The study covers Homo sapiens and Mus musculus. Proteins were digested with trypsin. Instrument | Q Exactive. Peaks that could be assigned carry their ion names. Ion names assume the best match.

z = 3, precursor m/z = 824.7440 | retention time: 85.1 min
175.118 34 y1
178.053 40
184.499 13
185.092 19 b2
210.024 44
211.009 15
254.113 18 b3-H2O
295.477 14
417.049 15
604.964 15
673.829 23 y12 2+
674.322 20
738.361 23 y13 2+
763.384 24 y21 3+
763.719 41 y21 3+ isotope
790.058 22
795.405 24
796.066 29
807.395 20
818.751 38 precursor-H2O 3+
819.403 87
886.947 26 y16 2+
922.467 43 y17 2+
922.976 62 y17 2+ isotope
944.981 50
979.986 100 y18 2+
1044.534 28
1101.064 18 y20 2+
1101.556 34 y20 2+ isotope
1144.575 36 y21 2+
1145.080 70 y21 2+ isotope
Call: SPSNKDAALLEAARANNMQEVSR
Posterior probability: 90%
Mods: none; Formula: C100H170N34O37S; Calculated monoisotopic mass: 2471.2187 Da; Error: -3.4 ppm; Intensity explained: 58%; Organism: Homo sapiens